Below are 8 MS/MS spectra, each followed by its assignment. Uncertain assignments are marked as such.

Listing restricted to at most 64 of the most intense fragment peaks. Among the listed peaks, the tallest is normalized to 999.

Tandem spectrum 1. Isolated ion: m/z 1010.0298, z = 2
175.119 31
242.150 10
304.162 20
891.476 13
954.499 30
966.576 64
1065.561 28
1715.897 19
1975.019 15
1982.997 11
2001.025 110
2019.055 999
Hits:
* RLALSGPSGDLTYAALEER, probability 0.60
Matched peaks:
175.119 31 = y1
242.150 10 = ?
304.162 20 = y2
891.476 13 = ?
954.499 30 = b10
966.576 64 = ?
1065.561 28 = y9
1715.897 19 = b17
1975.019 15 = ?
1982.997 11 = ?
2001.025 110 = ?
2019.055 999 = parent

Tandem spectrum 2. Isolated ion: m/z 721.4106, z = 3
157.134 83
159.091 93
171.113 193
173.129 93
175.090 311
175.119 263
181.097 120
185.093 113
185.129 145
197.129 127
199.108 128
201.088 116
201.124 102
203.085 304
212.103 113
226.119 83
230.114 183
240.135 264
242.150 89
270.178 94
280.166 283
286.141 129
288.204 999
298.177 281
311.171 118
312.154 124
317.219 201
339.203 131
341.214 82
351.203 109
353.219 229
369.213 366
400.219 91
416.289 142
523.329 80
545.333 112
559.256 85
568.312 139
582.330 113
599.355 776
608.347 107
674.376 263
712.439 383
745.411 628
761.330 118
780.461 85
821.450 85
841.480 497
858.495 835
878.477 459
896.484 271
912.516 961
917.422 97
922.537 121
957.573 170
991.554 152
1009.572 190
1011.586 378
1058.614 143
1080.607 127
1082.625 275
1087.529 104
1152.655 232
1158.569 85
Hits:
* QTPGALLASGLAAVAELPVDLR, probability 0.99
Mods: none
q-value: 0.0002
Matched peaks:
157.134 83 = int. AL-CO
159.091 93 = ?
171.113 193 = int. GL
173.129 93 = ?
175.090 311 = ?
175.119 263 = y1
181.097 120 = int. TP-H2O
185.093 113 = ?
185.129 145 = int. AL
197.129 127 = int. PV
199.108 128 = int. TP
201.088 116 = int. AE
201.124 102 = ?
203.085 304 = ?
212.103 113 = b2-H2O
226.119 83 = int. PGA
230.114 183 = b2
240.135 264 = ?
242.150 89 = int. GAL
270.178 94 = ?
280.166 283 = ?
286.141 129 = ?
288.204 999 = y2
298.177 281 = ?
311.171 118 = ?
312.154 124 = int. PVD
317.219 201 = ?
339.203 131 = int. PGAL
341.214 82 = ?
351.203 109 = ?
353.219 229 = ?
369.213 366 = ?
400.219 91 = ?
416.289 142 = ?
523.329 80 = int. PGALLA
545.333 112 = ?
559.256 85 = ?
568.312 139 = b6
582.330 113 = y5-NH3
599.355 776 = y5
608.347 107 = ?
674.376 263 = ?
712.439 383 = y6
745.411 628 = ?
761.330 118 = ?
780.461 85 = ?
821.450 85 = b9-H2O
841.480 497 = y7
858.495 835 = ?
878.477 459 = b10-H2O
896.484 271 = b10
912.516 961 = y8
917.422 97 = ?
922.537 121 = ?
957.573 170 = ?
991.554 152 = b11-H2O
1009.572 190 = b11
1011.586 378 = y9
1058.614 143 = ?
1080.607 127 = b12
1082.625 275 = y10
1087.529 104 = ?
1152.655 232 = ?
1158.569 85 = ?

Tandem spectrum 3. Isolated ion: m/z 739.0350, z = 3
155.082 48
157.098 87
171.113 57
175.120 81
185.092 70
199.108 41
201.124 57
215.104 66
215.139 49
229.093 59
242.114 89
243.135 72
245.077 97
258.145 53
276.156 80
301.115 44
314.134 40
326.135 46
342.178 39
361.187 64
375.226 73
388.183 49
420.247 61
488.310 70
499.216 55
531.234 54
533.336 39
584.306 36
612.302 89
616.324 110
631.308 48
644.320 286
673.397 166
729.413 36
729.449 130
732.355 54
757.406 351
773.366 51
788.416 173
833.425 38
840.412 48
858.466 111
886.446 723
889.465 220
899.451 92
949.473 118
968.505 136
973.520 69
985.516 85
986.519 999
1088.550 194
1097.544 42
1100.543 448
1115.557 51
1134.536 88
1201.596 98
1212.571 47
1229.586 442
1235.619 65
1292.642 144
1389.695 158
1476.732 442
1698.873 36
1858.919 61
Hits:
* VRDC(+57.02)LLEVDEPTDGQLVEK, probability 0.99
Mods: carbamidomethylation on C4
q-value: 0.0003
Matched peaks:
155.082 48 = ?
157.098 87 = ?
171.113 57 = int. PT-CO
175.120 81 = ?
185.092 70 = ?
199.108 41 = int. PT
201.124 57 = ?
215.104 66 = int. VD
215.139 49 = int. LE-CO
229.093 59 = ?
242.114 89 = ?
243.135 72 = int. LE
245.077 97 = int. DE
258.145 53 = y2-H2O
276.156 80 = y2
301.115 44 = int. DGQ
314.134 40 = int. PTD
326.135 46 = ?
342.178 39 = ?
361.187 64 = ?
375.226 73 = y3
388.183 49 = ?
420.247 61 = ?
488.310 70 = y4
499.216 55 = int. PTDGQ
531.234 54 = b4
533.336 39 = ?
584.306 36 = ?
612.302 89 = int. PTDGQL
616.324 110 = a5
631.308 48 = ?
644.320 286 = b5
673.397 166 = y6
729.413 36 = a6
729.449 130 = ?
732.355 54 = ?
757.406 351 = b6
773.366 51 = ?
788.416 173 = y7
833.425 38 = ?
840.412 48 = ?
858.466 111 = ?
886.446 723 = b7
889.465 220 = y8
899.451 92 = ?
949.473 118 = ?
968.505 136 = ?
973.520 69 = ?
985.516 85 = b8
986.519 999 = y9
1088.550 194 = ?
1097.544 42 = y10-H2O
1100.543 448 = b9
1115.557 51 = y10
1134.536 88 = ?
1201.596 98 = a10
1212.571 47 = ?
1229.586 442 = b10
1235.619 65 = ?
1292.642 144 = ?
1389.695 158 = ?
1476.732 442 = ?
1698.873 36 = ?
1858.919 61 = ?

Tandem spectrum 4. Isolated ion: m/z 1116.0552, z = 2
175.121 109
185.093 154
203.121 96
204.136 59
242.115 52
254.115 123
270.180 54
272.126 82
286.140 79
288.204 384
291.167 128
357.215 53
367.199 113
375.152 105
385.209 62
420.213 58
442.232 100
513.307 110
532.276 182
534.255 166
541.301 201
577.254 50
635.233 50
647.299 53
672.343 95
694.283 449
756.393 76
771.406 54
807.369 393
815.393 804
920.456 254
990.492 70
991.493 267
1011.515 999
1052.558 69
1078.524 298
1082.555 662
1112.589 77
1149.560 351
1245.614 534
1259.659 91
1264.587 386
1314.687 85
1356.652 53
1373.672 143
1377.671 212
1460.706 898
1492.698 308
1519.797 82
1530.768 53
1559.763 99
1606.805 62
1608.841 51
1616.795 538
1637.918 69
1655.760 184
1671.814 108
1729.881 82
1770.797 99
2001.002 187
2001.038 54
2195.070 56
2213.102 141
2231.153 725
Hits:
* MVPSSLGVSQYAPVPADEDLR, probability 0.99
Mods: none
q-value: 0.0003
Matched peaks:
175.121 109 = y1
185.093 154 = int. PS
203.121 96 = a2
204.136 59 = ?
242.115 52 = ?
254.115 123 = int. PSS-H2O
270.180 54 = int. LGV
272.126 82 = int. PSS
286.140 79 = ?
288.204 384 = y2
291.167 128 = ?
357.215 53 = int. SLGV
367.199 113 = ?
375.152 105 = ?
385.209 62 = int. PSSL
420.213 58 = ?
442.232 100 = int. PSSLG
513.307 110 = ?
532.276 182 = y4
534.255 166 = ?
541.301 201 = int. PSSLGV
577.254 50 = ?
635.233 50 = ?
647.299 53 = y5
672.343 95 = b7
694.283 449 = ?
756.393 76 = ?
771.406 54 = b8
807.369 393 = ?
815.393 804 = y7
920.456 254 = ?
990.492 70 = ?
991.493 267 = ?
1011.515 999 = y9
1052.558 69 = ?
1078.524 298 = ?
1082.555 662 = y10
1112.589 77 = ?
1149.560 351 = b11
1245.614 534 = y11
1259.659 91 = ?
1264.587 386 = ?
1314.687 85 = ?
1356.652 53 = y12-NH3
1373.672 143 = y12
1377.671 212 = ?
1460.706 898 = y13
1492.698 308 = ?
1519.797 82 = ?
1530.768 53 = ?
1559.763 99 = y14
1606.805 62 = ?
1608.841 51 = ?
1616.795 538 = y15
1637.918 69 = ?
1655.760 184 = ?
1671.814 108 = ?
1729.881 82 = y16
1770.797 99 = ?
2001.002 187 = y19
2001.038 54 = ?
2195.070 56 = ?
2213.102 141 = ?
2231.153 725 = ?

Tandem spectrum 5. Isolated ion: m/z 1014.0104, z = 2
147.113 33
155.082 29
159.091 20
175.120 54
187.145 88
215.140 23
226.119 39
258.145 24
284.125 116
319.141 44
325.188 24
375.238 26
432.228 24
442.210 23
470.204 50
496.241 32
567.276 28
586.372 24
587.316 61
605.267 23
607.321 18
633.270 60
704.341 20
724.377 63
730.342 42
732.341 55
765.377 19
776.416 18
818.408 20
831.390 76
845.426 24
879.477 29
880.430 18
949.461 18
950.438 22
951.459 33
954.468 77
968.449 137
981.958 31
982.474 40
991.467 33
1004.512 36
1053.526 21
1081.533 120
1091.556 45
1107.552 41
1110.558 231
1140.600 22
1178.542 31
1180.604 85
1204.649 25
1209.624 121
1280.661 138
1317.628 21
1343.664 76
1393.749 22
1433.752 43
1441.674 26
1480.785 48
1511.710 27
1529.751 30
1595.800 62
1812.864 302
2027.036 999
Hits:
* GFNIDSLAVGVTEHPDISR, probability 0.99
Mods: none
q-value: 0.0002
Matched peaks:
147.113 33 = ?
155.082 29 = ?
159.091 20 = ?
175.120 54 = y1
187.145 88 = ?
215.140 23 = ?
226.119 39 = ?
258.145 24 = int. GVT
284.125 116 = ?
319.141 44 = b3
325.188 24 = ?
375.238 26 = y3
432.228 24 = b4
442.210 23 = ?
470.204 50 = ?
496.241 32 = ?
567.276 28 = ?
586.372 24 = ?
587.316 61 = y5
605.267 23 = ?
607.321 18 = ?
633.270 60 = ?
704.341 20 = ?
724.377 63 = y6
730.342 42 = b7-NH3
732.341 55 = ?
765.377 19 = ?
776.416 18 = ?
818.408 20 = b8
831.390 76 = ?
845.426 24 = ?
879.477 29 = ?
880.430 18 = ?
949.461 18 = ?
950.438 22 = ?
951.459 33 = ?
954.468 77 = y8
968.449 137 = ?
981.958 31 = ?
982.474 40 = ?
991.467 33 = ?
1004.512 36 = ?
1053.526 21 = y9
1081.533 120 = ?
1091.556 45 = ?
1107.552 41 = ?
1110.558 231 = y10
1140.600 22 = ?
1178.542 31 = ?
1180.604 85 = ?
1204.649 25 = ?
1209.624 121 = y11
1280.661 138 = y12
1317.628 21 = ?
1343.664 76 = ?
1393.749 22 = y13
1433.752 43 = ?
1441.674 26 = ?
1480.785 48 = y14
1511.710 27 = ?
1529.751 30 = ?
1595.800 62 = y15
1812.864 302 = ?
2027.036 999 = parent

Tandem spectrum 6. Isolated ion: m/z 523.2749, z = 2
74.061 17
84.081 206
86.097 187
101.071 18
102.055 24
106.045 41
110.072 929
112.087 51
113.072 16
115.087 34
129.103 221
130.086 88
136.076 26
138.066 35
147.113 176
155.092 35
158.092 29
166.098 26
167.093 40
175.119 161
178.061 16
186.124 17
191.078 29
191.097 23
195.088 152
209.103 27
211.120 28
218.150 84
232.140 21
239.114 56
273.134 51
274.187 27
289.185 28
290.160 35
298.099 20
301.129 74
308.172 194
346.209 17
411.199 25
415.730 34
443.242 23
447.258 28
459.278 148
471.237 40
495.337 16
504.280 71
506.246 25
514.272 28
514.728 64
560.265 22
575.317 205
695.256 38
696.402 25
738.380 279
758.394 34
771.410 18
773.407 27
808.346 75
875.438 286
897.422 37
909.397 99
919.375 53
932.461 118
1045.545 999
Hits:
* IGHYAGTGAAK, probability 0.99
Mods: none
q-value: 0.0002
Matched peaks:
74.061 17 = imm. T
84.081 206 = imm. K-NH3
86.097 187 = imm. L/I
101.071 18 = ?
102.055 24 = ?
106.045 41 = ?
110.072 929 = imm. H
112.087 51 = ?
113.072 16 = ?
115.087 34 = ?
129.103 221 = y1-H2O
130.086 88 = y1-NH3
136.076 26 = imm. Y
138.066 35 = ?
147.113 176 = y1
155.092 35 = ?
158.092 29 = ?
166.098 26 = ?
167.093 40 = int. GH-CO
175.119 161 = ?
178.061 16 = ?
186.124 17 = ?
191.078 29 = ?
191.097 23 = ?
195.088 152 = int. GH
209.103 27 = ?
211.120 28 = ?
218.150 84 = y2
232.140 21 = ?
239.114 56 = ?
273.134 51 = int. HY-CO
274.187 27 = ?
289.185 28 = y3
290.160 35 = b3-H2O
298.099 20 = ?
301.129 74 = int. HY
308.172 194 = b3
346.209 17 = y4
411.199 25 = ?
415.730 34 = ?
443.242 23 = a4
447.258 28 = y5
459.278 148 = ?
471.237 40 = b4
495.337 16 = ?
504.280 71 = y6
506.246 25 = ?
514.272 28 = parent-H2O(2+)
514.728 64 = ?
560.265 22 = ?
575.317 205 = y7
695.256 38 = ?
696.402 25 = ?
738.380 279 = y8
758.394 34 = ?
771.410 18 = ?
773.407 27 = ?
808.346 75 = ?
875.438 286 = y9
897.422 37 = ?
909.397 99 = ?
919.375 53 = ?
932.461 118 = y10
1045.545 999 = parent

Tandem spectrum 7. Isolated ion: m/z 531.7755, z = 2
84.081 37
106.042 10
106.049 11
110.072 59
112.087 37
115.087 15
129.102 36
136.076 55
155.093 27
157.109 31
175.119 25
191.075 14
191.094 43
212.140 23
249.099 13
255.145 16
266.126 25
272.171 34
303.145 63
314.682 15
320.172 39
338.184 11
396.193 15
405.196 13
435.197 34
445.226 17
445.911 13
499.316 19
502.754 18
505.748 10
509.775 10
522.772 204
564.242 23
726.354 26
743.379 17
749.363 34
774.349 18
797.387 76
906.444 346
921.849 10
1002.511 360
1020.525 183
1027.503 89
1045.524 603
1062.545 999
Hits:
* YRDEARPR, probability 0.99
Mods: none
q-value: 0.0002
Matched peaks:
84.081 37 = ?
106.042 10 = ?
106.049 11 = ?
110.072 59 = ?
112.087 37 = imm. R-NH3
115.087 15 = ?
129.102 36 = ?
136.076 55 = imm. Y
155.093 27 = ?
157.109 31 = y1-H2O
175.119 25 = y1
191.075 14 = ?
191.094 43 = ?
212.140 23 = ?
249.099 13 = ?
255.145 16 = y2-NH3
266.126 25 = ?
272.171 34 = y2
303.145 63 = b2-NH3
314.682 15 = y5(2+)
320.172 39 = b2
338.184 11 = ?
396.193 15 = b6(2+)
405.196 13 = ?
435.197 34 = b3
445.226 17 = ?
445.911 13 = ?
499.316 19 = y4
502.754 18 = ?
505.748 10 = ?
509.775 10 = ?
522.772 204 = parent-H2O(2+)
564.242 23 = b4
726.354 26 = y6-NH3
743.379 17 = y6
749.363 34 = ?
774.349 18 = b6-NH3
797.387 76 = ?
906.444 346 = ?
921.849 10 = ?
1002.511 360 = ?
1020.525 183 = ?
1027.503 89 = ?
1045.524 603 = ?
1062.545 999 = parent

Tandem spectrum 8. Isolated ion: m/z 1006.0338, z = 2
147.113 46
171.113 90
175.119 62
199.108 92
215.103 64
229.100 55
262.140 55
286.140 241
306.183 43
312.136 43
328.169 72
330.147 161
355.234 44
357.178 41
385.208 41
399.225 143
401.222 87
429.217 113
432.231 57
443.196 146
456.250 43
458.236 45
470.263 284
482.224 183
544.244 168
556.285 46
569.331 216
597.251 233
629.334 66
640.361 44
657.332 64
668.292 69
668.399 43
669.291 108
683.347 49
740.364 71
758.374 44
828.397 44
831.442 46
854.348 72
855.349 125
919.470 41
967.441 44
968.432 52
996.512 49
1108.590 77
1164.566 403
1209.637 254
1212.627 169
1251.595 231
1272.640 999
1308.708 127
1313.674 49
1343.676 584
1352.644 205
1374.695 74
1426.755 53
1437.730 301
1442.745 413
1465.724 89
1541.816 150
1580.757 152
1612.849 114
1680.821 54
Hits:
* DVALAVVAPQQMSGQLVER, probability 0.99
Mods: none
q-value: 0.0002
Matched peaks:
147.113 46 = ?
171.113 90 = ?
175.119 62 = y1
199.108 92 = ?
215.103 64 = b2
229.100 55 = ?
262.140 55 = ?
286.140 241 = b3
306.183 43 = ?
312.136 43 = ?
328.169 72 = ?
330.147 161 = ?
355.234 44 = int. VALA
357.178 41 = ?
385.208 41 = ?
399.225 143 = b4
401.222 87 = ?
429.217 113 = ?
432.231 57 = ?
443.196 146 = ?
456.250 43 = ?
458.236 45 = ?
470.263 284 = b5
482.224 183 = ?
544.244 168 = ?
556.285 46 = ?
569.331 216 = b6
597.251 233 = ?
629.334 66 = ?
640.361 44 = ?
657.332 64 = ?
668.292 69 = ?
668.399 43 = b7
669.291 108 = ?
683.347 49 = ?
740.364 71 = ?
758.374 44 = ?
828.397 44 = ?
831.442 46 = ?
854.348 72 = ?
855.349 125 = ?
919.470 41 = y8
967.441 44 = ?
968.432 52 = ?
996.512 49 = ?
1108.590 77 = ?
1164.566 403 = ?
1209.637 254 = ?
1212.627 169 = ?
1251.595 231 = ?
1272.640 999 = y11
1308.708 127 = ?
1313.674 49 = ?
1343.676 584 = y12
1352.644 205 = ?
1374.695 74 = ?
1426.755 53 = ?
1437.730 301 = ?
1442.745 413 = y13
1465.724 89 = ?
1541.816 150 = y14
1580.757 152 = ?
1612.849 114 = y15
1680.821 54 = ?

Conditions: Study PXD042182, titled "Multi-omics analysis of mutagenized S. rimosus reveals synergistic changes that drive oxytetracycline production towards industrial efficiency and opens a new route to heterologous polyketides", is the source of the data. The sample was prepared from Streptomyces rimosus subsp. rimosus. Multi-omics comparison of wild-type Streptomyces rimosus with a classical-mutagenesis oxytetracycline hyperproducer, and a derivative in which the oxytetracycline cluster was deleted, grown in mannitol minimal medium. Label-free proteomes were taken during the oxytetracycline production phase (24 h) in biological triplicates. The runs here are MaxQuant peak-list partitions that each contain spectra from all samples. Peptides were produced with trypsin as the protease. The instrument in this experiment was Q Exactive HF. Fragment m/z values are singly charged equivalents where a charge could be assigned, and as recorded otherwise.